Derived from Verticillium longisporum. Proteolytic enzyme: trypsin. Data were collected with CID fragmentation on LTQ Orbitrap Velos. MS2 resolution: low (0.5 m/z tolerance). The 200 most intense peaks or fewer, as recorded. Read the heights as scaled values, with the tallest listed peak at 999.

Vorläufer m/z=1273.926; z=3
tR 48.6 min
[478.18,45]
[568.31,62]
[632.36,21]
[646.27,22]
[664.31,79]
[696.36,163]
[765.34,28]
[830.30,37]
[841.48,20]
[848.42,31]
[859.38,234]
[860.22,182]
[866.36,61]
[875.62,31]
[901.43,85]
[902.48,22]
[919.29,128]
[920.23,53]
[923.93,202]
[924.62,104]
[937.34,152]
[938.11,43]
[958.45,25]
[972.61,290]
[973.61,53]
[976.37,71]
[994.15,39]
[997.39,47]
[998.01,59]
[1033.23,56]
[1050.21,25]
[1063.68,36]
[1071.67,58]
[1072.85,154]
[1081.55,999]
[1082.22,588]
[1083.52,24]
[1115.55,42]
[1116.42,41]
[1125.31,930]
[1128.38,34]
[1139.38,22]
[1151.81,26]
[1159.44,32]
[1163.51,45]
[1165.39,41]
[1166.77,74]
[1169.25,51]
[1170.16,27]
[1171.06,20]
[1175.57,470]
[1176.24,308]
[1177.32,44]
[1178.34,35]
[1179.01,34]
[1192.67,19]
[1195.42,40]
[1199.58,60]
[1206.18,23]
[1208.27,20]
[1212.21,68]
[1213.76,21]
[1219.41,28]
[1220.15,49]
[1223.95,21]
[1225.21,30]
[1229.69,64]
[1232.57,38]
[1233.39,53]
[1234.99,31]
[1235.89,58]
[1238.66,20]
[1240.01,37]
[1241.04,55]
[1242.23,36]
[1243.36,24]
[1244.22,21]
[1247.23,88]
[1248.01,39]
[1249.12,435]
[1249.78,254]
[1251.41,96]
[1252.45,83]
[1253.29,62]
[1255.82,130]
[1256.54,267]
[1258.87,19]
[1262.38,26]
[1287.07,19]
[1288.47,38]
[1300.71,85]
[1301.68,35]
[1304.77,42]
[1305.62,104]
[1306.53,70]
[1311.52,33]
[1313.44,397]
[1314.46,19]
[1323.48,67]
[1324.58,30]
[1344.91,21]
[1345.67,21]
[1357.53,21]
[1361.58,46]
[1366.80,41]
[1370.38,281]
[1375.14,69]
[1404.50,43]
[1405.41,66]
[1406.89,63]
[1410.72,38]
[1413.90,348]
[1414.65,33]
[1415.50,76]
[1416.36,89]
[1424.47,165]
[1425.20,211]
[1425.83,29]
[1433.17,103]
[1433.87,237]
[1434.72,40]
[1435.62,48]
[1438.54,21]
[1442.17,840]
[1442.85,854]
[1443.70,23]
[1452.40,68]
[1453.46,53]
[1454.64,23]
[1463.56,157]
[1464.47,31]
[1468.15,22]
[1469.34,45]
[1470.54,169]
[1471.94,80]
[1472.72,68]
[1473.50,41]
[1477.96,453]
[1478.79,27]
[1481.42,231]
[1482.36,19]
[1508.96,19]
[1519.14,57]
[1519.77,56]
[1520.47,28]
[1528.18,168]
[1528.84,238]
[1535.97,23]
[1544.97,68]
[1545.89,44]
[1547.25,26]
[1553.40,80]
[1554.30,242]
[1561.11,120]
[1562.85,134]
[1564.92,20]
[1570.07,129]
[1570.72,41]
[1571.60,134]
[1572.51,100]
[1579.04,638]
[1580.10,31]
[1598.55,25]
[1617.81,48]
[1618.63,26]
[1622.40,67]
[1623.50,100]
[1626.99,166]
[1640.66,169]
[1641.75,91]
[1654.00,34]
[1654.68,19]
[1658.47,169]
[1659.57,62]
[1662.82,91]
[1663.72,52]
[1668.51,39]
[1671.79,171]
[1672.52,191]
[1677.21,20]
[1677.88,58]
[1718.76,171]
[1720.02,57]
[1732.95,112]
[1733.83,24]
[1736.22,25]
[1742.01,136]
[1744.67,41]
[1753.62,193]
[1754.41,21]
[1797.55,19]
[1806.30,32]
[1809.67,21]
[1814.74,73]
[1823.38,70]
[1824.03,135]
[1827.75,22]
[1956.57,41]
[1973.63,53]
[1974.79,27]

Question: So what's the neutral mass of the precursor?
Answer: Subtract 1.00728 from the m/z and multiply the result by 3: 3818.756 Da.

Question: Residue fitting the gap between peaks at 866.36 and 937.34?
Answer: gap=70.98; residue=alanine (A); residue mass=71.04

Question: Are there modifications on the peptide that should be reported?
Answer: Yes, the peptide is modified: oxidation on M19.

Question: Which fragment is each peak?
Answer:
568.31 y4
696.36 y5
859.38 y6
972.61 y7
1071.67 y8
1199.58 y9
1300.71 y10
1463.56 y11
1564.92 y12
1718.76 y14
1125.31 y19++
1175.57 y20++
1249.12 y21++
1313.44 y23++
1370.38 y24++
1413.90 y25++
1442.17 y26++
1477.96 y27++
1528.18 y28++
1579.04 y29++
1671.79 y30++
1753.62 y31++
478.18 b4
664.31 b5
765.34 b6
866.36 b7
937.34 b8
1470.54 b14
1571.60 b15
1481.42 b28++
1562.85 b29++
1626.99 b30++
1742.01 b32++
1662.82 y30-H2O++
1305.62 b13-H2O
1640.66 b16-H2O
1732.95 b32-H2O++
1081.55 b10 or y18++
973.61 y7 isotope
1301.68 y10 isotope
1464.47 y11 isotope
1572.51 b15 isotope
1641.75 b16-H2O isotope

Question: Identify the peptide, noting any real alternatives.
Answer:
- DAQYWTTAGSNGAFTSPAM[Oxidation]KPGTYTQVLYQTEYR [0.99]

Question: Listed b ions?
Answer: b4, b5, b6, b7, b8, b14, b15, b28, b29, b30 and b32.

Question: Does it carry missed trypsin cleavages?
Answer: No site was missed.